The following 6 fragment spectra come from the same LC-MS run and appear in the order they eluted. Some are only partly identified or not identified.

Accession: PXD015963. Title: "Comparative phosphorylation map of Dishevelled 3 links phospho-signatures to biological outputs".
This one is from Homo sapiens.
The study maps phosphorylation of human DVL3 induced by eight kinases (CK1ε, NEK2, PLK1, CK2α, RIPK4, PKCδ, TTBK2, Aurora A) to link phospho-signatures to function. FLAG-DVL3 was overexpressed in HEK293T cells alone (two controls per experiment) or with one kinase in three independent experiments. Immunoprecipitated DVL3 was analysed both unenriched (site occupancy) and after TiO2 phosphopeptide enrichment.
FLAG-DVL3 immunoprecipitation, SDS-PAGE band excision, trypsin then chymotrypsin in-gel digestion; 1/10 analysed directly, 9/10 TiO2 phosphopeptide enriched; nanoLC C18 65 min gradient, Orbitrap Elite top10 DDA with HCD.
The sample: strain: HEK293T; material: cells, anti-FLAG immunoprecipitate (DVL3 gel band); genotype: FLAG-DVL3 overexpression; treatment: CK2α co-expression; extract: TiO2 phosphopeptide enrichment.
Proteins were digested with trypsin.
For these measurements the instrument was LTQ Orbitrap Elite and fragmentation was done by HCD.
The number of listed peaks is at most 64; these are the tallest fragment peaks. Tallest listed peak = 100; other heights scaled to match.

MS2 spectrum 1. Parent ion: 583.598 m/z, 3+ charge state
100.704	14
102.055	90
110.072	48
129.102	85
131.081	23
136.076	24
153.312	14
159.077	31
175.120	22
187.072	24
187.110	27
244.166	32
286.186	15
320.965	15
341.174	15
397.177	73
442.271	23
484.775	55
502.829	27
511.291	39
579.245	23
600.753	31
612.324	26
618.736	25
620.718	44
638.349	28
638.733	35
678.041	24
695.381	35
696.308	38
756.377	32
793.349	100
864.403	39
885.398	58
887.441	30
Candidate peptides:
- SAKPNNSGEAPSS(ph)PTPK (moderate)
- SAKPNNSGEAPSSPT(ph)PK (very low)
Localization is not certain.
Species: Homo sapiens; Precursor neutral mass: 1747.772 Da
What each peak is (top candidate):
793.349  y7
102.055  imm(E)
129.102  y1-H2O
397.177  y7^2+
885.398  b9
511.291  y5-H3PO4
864.403  y8
696.308  y6
695.381  y7-H3PO4
244.166  y2
756.377  b8
159.077  b2
612.324  b6
187.072  int. GE
442.271  y4
131.081  a2
341.174  b7-H2O^2+

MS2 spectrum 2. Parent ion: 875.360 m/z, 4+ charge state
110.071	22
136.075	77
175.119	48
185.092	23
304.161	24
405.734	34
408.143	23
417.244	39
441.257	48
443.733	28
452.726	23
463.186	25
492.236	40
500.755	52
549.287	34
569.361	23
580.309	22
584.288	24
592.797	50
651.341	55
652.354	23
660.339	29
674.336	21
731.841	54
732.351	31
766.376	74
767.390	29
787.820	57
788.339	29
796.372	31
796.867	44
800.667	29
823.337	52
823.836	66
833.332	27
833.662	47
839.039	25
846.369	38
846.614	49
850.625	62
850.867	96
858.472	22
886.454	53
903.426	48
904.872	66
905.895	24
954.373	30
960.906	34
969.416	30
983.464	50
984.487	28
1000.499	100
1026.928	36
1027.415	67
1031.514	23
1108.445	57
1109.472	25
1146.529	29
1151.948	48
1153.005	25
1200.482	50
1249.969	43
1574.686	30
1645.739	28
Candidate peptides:
- NRGLKEGMNPSYDEYADS(ph)DEDQHDAYLER with an M+1 precursor (very high)
Formula: C142H210N41O59PS; Bonds covered: 17 of 28; Species: Homo sapiens; Precursor neutral mass: 3497.411 Da (M+1 peak); Stretches of unproven order: N1-L4, E6-M8, Y15-E20, D21-Q22
What each peak is:
1000.499  b9
136.075  imm(Y)
766.376  y6
904.872  y15-H3PO4^2+
823.836  y14-H3PO4^2+ isotope
850.625  parent-H3PO4^4+
787.820  y13-H3PO4^2+
1108.445  b28^3+
651.341  y5
731.841  b13^2+
886.454  b8
500.755  b9^2+
823.337  y14-H3PO4^2+
983.464  b9-NH3
592.797  b11^2+
1200.482  y20-H3PO4^2+
175.119  y1
441.257  b4
1151.948  y19-H3PO4^2+
903.426  y7
796.867  b14^2+ isotope
492.236  b9-NH3^2+
417.244  y3
549.287  b10^2+
796.372  b14^2+
1574.686  b14-NH3
1146.529  y9
443.733  b8^2+
463.186  int. PSYD
584.288  b11-NH3^2+
304.161  y2
569.361  b5
408.143  int. YDE
185.092  int. PS
110.071  imm(H)
580.309  y4
674.336  b12^2+

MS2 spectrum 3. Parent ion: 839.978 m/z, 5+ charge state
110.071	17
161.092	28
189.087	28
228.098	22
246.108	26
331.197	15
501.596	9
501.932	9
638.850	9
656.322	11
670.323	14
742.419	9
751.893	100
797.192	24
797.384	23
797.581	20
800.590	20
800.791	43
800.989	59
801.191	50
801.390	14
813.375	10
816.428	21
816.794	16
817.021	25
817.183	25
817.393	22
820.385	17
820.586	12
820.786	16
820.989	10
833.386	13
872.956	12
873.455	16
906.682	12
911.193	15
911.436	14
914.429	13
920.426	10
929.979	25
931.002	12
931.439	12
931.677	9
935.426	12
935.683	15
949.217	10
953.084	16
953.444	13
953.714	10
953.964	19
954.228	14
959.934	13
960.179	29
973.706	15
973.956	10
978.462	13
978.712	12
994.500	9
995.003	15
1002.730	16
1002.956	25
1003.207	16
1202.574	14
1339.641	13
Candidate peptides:
- TSGIGDSRPPSFHPNVS(ph)S(ph)SHENLEPETETESVVSLRR with an M+1 precursor (very low)
- TSGIGDSRPPSFHPNVSS(ph)S(ph)HENLEPETETESVVSLRR with an M+1 precursor (very low)
- TSGIGDSRPPSFHPNVS(ph)SS(ph)HENLEPETETESVVSLRR with an M+1 precursor (very low)
- TSGIGDSRPPSFHPN(deam)VS(ph)S(ph)SHENLEPETETESVVSLRR (very low)
Species: Homo sapiens; Precursor neutral mass: 4194.854 Da (M+1 peak)
What each peak is (top candidate):
751.893  y13^2+
161.092  a2
189.087  b2
246.108  b3
929.979  y16^2+
228.098  b3-H2O
110.071  imm(H)
873.455  y15^2+ isotope
995.003  y17^2+ isotope
670.323  b13^2+
1202.574  b12
1339.641  b13
872.956  y15^2+
501.932  y13^3+ isotope
638.850  y11^2+
994.500  y17^2+
501.596  y13^3+

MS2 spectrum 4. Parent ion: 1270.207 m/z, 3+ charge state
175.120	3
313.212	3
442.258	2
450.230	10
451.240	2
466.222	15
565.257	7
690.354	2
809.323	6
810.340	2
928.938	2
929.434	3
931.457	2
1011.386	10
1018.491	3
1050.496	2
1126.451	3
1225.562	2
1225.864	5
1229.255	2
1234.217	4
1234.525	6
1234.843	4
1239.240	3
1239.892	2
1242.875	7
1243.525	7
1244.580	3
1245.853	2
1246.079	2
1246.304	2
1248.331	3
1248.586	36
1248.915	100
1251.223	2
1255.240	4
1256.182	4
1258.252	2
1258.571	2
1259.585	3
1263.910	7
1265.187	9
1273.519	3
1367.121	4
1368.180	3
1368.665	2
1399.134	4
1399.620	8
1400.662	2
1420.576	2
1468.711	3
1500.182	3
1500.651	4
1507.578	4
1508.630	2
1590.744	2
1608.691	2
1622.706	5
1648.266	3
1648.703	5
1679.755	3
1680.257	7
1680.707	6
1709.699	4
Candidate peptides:
- RREPGGYDSSSTLM(ox)SSELETTSFFDSDEDDSTSR with an M+1 precursor (high)
Formula: C154H235N43O68S; Bonds covered: 11 of 33; Species: Homo sapiens; Precursor neutral mass: 3807.599 Da (M+1 peak); Stretches of unproven order: P4-D8, S9-E19, F23-D25, S26-D27, E28-D29, S31-S33
What each peak is:
466.222  b8^2+
1011.386  y9
450.230  y4
565.257  y5
809.323  y7
1622.706  b15-H2O
1709.699  y15
1399.134  b25^2+
1507.578  y13
313.212  b2
175.120  y1
1420.576  y12
442.258  b3

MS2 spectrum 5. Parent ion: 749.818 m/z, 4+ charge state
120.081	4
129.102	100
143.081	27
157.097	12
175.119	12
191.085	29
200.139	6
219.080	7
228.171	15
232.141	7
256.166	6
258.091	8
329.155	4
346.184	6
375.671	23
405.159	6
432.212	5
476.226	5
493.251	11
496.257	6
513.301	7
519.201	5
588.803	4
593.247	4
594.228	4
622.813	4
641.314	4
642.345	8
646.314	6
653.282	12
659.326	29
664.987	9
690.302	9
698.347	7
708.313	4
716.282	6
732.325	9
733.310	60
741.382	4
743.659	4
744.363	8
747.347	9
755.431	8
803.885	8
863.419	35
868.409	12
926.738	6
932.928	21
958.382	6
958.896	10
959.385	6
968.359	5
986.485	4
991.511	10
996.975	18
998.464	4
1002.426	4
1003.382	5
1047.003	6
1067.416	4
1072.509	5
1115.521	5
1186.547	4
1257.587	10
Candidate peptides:
- SMDDDFGVVKEEISDDNAKLPC(cam)FNGR + a calcium ion in place of two protons (+37.947 Da) (site open) (high)
Species: Homo sapiens; Precursor neutral mass: 2995.243 Da
What each peak is:
129.102  int. GV-CO
733.310  y6-NH3
863.419  y7
191.085  a2
375.671  y6^2+
932.928  y16^2+
996.975  y17^2+
228.171  int. VK
157.097  int. GV
175.119  y1
868.409  y15^2+
653.282  y5
493.251  y4
991.511  y8
664.987  y17^3+
747.347  y13^2+
258.091  int. PC(cam)
803.885  y14^2+
219.080  b2
232.141  y2
405.159  int. PC(cam)F
926.738  y24^3+
200.139  int. AK
646.314  y11^2+
256.166  int. GVV
346.184  y3
496.257  y8^2+
519.201  int. PC(cam)FN
1003.382  b18^2+
432.212  y7^2+
476.226  y4-NH3
588.803  y10^2+
120.081  imm(F)
329.155  y3-NH3

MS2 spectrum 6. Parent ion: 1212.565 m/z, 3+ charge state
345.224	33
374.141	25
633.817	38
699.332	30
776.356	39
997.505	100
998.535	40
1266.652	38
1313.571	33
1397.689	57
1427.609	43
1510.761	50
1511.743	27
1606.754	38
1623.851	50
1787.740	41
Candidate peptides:
- GGAVAADGRIEPGDMLLQVNEINFENM(ox)SNDDAVR with an M+2 precursor (very low)
- GGAVAADGRIEPGDMLLQVN(deam)EINFENM(ox)SNDDAVR with an M+1 precursor (very low)
- GGAVAADGRIEPGDMLLQ(deam)VNEINFENM(ox)SNDDAVR with an M+1 precursor (very low)
Either deamidation, or the instrument picked a heavier isotope.
Precursor neutral mass: 3634.673 Da (M+2 peak)
What each peak is (top candidate):
997.505  b11
1623.851  b17
1510.761  b16
1427.609  y12
776.356  y7
633.817  b14^2+
1313.571  y11
345.224  y3
699.332  b15^2+